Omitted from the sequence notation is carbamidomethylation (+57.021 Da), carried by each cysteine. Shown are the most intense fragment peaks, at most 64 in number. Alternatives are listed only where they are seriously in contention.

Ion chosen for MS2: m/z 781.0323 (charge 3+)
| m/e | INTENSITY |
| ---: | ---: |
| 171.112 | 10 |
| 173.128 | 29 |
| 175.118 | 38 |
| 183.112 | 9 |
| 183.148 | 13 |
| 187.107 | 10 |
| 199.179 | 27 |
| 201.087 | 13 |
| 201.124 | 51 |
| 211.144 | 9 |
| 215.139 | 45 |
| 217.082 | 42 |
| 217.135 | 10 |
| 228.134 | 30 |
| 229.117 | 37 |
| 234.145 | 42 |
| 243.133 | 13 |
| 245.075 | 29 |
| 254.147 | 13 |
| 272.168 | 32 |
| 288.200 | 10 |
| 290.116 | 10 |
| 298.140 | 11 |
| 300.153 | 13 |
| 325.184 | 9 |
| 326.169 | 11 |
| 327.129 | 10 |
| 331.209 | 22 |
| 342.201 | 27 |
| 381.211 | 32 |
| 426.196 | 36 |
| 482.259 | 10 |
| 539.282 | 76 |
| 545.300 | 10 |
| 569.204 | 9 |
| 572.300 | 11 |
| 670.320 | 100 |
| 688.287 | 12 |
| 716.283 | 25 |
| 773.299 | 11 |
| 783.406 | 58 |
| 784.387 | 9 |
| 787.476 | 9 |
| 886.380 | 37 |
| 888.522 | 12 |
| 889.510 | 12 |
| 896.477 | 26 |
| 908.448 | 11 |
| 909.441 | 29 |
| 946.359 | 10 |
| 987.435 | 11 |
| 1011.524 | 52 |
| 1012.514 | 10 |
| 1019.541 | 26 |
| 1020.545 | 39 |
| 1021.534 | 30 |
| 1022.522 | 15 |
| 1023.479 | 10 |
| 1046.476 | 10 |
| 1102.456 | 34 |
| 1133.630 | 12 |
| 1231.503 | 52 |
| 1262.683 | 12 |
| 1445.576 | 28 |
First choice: GVCDHFGLTDEVDLIMGTFSK [99%]
PTMs: only the fixed ones; Elemental formula: C102H157N25O34S2; Calculated mass: 2340.0766 Da; Precursor error: -0.7 ppm; Explained intensity: 43%; Cleavages seen: 15 of 20; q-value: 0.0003; Observed mass: 2340.075 Da
What each peak is: y2 = 234.145, y3 = 381.211, y4 = 482.259, y5 = 539.282, y6 = 670.320, y7 = 783.406, y8 = 896.477, y9 = 1011.524, b5 = 569.204, b6 = 716.283, b7 = 773.299, b8 = 886.380, b9 = 987.435, b10 = 1102.456, b11 = 1231.503, b13 = 1445.576, a6 = 688.287, int(MGT) = 290.116, int(DLI) = 342.201

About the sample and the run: Digestion protease: trypsin. Instrument = Q Exactive HF.